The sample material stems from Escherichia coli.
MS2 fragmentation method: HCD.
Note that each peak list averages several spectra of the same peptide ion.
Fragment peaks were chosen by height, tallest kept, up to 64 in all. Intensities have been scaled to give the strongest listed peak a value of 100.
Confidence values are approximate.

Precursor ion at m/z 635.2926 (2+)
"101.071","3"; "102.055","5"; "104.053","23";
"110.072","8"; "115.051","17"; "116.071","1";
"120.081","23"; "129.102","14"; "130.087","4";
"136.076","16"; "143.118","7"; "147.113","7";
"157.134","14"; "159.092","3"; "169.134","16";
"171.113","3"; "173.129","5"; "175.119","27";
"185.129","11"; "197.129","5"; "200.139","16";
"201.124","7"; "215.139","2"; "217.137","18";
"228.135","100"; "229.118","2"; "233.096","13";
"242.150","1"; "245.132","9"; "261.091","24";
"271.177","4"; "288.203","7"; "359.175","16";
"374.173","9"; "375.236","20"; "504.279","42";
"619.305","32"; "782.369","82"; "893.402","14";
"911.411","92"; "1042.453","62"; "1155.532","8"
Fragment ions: imm. E (102.055); imm. M (104.053); b1 (115.051); imm. Y (136.076); int SL-CO (173.129); y1 (175.119); a2 (200.139); int SL (201.124); int LM-CO (217.137); b2 (228.135); int ME-CO (233.096); int LM (245.132); int ME (261.091); y2-NH3 (271.177); y2 (288.203); b3 (359.175); int LME (374.173); y3 (375.236); y4 (504.279); y5 (619.305); y6 (782.369); y7-H2O (893.402); y7 (911.411); y8 (1042.453); y9 (1155.532)
ID: [+43.0058]-ALMEYDESLR
ID confidence: 99%
Modifications: carbamylation on the N-terminus; Molecular formula: C53H84N14O20S; Matched intensity: 84%; Residues the ladder does not order: none